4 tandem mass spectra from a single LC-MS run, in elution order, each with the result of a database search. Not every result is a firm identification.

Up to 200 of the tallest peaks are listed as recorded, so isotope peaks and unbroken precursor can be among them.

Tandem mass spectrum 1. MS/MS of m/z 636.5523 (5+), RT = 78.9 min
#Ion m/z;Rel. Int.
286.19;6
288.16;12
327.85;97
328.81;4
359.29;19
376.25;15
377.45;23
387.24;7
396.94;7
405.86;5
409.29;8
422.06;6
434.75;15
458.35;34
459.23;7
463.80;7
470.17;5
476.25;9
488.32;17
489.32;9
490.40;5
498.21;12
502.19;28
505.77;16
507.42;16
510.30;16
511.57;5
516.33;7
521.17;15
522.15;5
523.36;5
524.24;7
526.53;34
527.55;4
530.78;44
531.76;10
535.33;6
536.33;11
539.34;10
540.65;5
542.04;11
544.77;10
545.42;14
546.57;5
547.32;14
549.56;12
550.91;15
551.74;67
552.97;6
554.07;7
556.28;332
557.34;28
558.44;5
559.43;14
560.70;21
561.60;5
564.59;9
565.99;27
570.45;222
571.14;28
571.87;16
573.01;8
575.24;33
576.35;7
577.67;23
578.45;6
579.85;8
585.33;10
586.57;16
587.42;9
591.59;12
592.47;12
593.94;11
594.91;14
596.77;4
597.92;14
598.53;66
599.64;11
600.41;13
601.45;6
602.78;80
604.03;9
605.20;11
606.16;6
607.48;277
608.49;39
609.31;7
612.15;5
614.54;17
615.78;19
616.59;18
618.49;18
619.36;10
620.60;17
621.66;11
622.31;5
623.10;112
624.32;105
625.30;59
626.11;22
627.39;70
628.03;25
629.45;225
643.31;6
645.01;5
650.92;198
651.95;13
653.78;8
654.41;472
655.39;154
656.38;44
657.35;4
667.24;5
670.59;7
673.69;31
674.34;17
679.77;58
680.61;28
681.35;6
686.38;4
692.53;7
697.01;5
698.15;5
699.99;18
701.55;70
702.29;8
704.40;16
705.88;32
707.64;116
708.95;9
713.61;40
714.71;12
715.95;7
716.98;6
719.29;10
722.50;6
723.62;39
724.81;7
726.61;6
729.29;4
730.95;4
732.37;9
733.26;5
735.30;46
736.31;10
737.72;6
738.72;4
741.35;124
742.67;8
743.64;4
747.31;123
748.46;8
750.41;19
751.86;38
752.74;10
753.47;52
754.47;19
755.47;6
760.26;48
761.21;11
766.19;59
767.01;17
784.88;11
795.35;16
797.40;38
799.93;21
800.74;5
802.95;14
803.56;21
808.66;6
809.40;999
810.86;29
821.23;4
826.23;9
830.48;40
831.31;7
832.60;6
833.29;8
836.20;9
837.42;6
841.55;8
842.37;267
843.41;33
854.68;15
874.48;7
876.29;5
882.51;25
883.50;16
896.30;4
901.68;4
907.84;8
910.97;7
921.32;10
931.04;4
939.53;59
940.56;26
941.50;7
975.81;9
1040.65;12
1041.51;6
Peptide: [TMT6plex]-K[TMT6plex]TFSHELSDFGLESTTGEVPVVAIR with an M+1 precursor, confident
Peak annotations: y4 = 458.35, y6 = 654.41, y6 2+ = 327.85, y7 = 753.47, y8 = 882.51, y9 = 939.53, b13 3+ = 650.92, b18 3+ = 809.40, b19 3+ = 842.37, b16 3+ or y21-NH3 3+ = 747.31, y4 iso1 = 459.23, y6 iso1 = 655.39, y7 iso1 = 754.47, y8 iso1 = 883.50, y9 iso1 = 940.56

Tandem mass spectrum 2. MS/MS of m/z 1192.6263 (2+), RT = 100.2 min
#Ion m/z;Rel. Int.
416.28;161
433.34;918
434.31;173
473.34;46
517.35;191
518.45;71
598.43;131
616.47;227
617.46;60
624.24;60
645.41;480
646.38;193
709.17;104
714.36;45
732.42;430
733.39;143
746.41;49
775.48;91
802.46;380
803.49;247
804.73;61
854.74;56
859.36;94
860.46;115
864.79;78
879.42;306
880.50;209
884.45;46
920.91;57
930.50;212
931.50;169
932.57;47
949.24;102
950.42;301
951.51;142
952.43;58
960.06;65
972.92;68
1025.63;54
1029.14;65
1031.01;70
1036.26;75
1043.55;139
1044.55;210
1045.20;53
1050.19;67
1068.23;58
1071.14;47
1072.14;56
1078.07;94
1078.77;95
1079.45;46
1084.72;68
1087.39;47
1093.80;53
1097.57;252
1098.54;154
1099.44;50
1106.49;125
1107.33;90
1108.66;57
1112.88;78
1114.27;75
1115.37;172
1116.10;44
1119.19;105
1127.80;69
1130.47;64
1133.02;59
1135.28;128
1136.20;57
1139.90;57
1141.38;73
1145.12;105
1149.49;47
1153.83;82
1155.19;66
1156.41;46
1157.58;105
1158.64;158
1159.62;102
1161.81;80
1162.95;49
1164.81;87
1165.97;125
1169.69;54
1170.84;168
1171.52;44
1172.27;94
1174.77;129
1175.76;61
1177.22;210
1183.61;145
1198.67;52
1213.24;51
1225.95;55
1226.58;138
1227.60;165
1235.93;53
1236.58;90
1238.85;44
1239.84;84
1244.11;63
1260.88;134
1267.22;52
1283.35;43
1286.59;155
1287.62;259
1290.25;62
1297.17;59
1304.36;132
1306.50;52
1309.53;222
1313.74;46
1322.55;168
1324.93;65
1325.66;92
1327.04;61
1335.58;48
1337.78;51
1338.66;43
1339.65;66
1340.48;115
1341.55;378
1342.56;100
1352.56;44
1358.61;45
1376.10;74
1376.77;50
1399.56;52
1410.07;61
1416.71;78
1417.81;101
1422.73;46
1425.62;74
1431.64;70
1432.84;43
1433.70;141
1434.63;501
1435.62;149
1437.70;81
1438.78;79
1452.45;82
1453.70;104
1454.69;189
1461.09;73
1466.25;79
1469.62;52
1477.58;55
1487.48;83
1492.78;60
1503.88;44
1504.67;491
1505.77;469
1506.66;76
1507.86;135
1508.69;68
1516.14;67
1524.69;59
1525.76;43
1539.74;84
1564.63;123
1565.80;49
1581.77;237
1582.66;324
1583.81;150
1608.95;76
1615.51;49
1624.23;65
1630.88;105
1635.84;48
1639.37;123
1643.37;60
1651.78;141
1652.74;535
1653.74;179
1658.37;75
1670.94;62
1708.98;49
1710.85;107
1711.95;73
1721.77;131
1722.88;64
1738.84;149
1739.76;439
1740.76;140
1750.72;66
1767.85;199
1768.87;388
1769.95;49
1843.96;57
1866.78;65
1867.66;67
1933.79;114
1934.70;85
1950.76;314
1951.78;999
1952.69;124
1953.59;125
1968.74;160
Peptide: [TMT6plex]-WTVGEGALNEFAFSPDGK[TMT6plex] with an M+1 precursor, confident
Peak annotations: y2 = 433.34, y4 = 645.41, y5 = 732.42, y6 = 879.42, y7 = 950.42, y8 = 1097.57, y9 = 1226.58, y11 = 1453.70, y12 = 1524.69, y13 = 1581.77, y14 = 1710.85, y15 = 1767.85, b1 = 416.28, b2 = 517.35, b3 = 616.47, b5 = 802.46, b6 = 859.36, b7 = 930.50, b8 = 1043.55, b9 = 1157.58, b10 = 1286.59, b11 = 1433.70, b12 = 1504.67, b13 = 1651.78, b14 = 1738.84, y5-H2O = 714.36, b3-H2O = 598.43, b8-H2O = 1025.63, b11-NH3 = 1416.71, b14-NH3 = 1721.77, y2 iso1 = 434.31, b2 iso1 = 518.45, b3 iso1 = 617.46, y4 iso1 = 646.38, y5 iso1 = 733.39, b5 iso1 = 803.49, y6 iso1 = 880.50, y7 iso1 = 951.51, y8 iso1 = 1098.54, b12 iso1 = 1505.77, y12 iso1 = 1525.76, y14 iso1 = 1711.95, b14-NH3 iso1 = 1722.88

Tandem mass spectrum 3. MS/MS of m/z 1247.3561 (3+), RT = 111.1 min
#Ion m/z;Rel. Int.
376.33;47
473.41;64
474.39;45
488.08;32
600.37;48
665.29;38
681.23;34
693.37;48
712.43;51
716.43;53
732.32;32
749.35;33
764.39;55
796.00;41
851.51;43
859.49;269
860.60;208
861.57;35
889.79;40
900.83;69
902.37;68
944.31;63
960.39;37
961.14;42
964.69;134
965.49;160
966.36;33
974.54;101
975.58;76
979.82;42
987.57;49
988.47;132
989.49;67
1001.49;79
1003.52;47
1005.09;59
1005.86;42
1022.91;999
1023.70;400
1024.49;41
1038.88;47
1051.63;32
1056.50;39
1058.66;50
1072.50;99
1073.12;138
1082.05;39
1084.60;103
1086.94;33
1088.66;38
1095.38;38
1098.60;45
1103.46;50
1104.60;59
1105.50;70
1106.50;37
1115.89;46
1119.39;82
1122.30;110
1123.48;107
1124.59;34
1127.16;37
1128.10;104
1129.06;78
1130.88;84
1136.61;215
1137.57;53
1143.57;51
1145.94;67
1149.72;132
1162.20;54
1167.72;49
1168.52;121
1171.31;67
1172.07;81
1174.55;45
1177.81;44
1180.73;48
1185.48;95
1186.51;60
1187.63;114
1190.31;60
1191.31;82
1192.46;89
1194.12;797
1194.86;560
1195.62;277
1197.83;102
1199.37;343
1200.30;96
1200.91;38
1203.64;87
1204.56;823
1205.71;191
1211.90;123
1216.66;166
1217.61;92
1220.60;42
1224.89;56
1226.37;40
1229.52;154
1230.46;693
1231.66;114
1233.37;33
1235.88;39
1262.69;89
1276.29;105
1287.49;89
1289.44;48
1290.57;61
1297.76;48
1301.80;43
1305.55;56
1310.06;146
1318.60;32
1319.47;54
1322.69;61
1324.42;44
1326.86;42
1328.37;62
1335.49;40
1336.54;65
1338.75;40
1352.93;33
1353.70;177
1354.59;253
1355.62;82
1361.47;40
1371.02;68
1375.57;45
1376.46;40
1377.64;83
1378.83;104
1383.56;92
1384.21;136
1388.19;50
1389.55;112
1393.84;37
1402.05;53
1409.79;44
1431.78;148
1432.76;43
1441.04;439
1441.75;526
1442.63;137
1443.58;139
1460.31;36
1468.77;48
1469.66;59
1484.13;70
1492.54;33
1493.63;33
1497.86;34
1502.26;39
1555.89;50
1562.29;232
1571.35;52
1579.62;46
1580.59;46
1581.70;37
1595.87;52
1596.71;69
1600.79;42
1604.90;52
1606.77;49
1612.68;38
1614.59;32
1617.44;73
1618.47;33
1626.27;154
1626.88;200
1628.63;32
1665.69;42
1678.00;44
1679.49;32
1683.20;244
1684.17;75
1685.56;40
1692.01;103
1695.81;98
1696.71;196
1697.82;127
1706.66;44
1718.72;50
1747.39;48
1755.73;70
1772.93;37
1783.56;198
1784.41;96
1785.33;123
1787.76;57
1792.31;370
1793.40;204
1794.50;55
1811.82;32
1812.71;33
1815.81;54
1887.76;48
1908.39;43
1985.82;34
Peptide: [TMT6plex]-EK[TMT6plex]EELELLK[TMT6plex]EDVQDYSEDLQ[Deamidated]EIK[TMT6plex], possible; or [TMT6plex]-EK[TMT6plex]EELELLK[TMT6plex]EDVQ[Deamidated]DYSEDLQEIK[TMT6plex], unlikely; or [TMT6plex]-EK[TMT6plex]EELELLK[TMT6plex]EDVQDYSEDLQEIK[TMT6plex] with an M+1 precursor, unlikely
Peak annotations (top candidate): y1 = 376.33, y7 = 1104.60, y9 = 1354.59, y10 = 1469.66, y12 = 1696.71, y13 = 1811.82, y15 2+ = 1149.72, y17 2+ = 1262.69, y19 2+ = 1384.21, b2 = 716.43, b4 = 974.54, b6 = 1216.66, b11 2+ = 1022.91, b12 2+ = 1072.50, b13 2+ = 1136.61, b14 2+ = 1194.12, b18 2+ = 1441.04, b20 2+ = 1562.29, b21 2+ = 1626.27, b18-H2O 2+ = 1431.78, b6 iso1 = 1217.61, y9 iso1 = 1355.62, y12 iso1 = 1697.82, y13 iso1 = 1812.71

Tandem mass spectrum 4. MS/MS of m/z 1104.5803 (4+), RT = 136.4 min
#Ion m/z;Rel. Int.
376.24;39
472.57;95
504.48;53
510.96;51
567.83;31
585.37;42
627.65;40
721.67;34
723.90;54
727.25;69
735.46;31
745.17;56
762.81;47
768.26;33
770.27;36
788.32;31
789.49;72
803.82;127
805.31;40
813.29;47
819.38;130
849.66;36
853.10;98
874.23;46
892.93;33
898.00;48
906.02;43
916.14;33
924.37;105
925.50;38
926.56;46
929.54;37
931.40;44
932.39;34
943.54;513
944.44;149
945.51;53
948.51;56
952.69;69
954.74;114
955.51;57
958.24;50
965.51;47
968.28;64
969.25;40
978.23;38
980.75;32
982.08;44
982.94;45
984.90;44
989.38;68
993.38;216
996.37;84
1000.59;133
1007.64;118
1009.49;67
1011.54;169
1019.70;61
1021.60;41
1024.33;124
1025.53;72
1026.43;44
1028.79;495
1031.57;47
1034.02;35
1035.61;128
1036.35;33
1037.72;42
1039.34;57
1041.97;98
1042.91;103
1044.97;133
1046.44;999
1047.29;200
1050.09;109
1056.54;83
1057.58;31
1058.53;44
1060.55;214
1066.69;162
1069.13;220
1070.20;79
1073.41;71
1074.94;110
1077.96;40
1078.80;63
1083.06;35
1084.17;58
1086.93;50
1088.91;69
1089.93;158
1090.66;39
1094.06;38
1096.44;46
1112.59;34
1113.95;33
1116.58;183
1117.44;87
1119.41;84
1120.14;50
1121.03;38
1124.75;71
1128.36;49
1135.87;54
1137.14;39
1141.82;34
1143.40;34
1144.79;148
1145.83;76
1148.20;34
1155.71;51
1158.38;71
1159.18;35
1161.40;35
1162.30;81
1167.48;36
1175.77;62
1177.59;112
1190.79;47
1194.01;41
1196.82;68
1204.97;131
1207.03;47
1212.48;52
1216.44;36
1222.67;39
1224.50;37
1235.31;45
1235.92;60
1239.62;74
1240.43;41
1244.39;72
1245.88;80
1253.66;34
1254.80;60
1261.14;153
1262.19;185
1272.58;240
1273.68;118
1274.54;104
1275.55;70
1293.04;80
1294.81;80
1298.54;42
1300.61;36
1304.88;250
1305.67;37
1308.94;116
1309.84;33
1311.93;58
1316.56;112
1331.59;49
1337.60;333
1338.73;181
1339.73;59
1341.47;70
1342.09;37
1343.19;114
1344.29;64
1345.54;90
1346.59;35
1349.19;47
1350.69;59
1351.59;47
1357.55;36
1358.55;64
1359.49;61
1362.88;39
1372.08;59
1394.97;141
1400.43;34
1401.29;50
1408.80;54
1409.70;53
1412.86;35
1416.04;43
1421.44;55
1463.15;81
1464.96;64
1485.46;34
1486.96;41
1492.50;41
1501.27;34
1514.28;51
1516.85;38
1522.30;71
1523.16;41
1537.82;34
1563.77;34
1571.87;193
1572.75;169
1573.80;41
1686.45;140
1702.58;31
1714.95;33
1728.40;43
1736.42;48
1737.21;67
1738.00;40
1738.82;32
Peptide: [TMT6plex]-LGPGEEK[TMT6plex]PWAIGTLLDTNGLYDEDVC[Nethylmaleimide]TPDNLQK[TMT6plex] with an M+1 precursor, probable
Peak annotations: y1 = 376.24, y6 = 943.54, y6 2+ = 472.57, y8 = 1272.58, y16 2+ = 1089.93, b14 2+ = 954.74, b17 2+ = 1119.41, b19 2+ = 1204.97, b20 2+ = 1261.14, b21 2+ = 1343.19, b25 2+ = 1571.87, y6 iso1 = 944.44, y8 iso1 = 1273.68

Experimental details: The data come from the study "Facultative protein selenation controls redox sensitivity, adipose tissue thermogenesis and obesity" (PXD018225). organism=Mus musculus. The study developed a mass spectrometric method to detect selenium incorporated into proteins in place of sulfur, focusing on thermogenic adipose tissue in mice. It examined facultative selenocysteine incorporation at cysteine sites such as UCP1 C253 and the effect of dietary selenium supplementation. Protease used: trypsin. Mass spectrometer LTQ Orbitrap Velos, fragmentation CID. The fragment scans are low resolution (about ±0.5 m/z).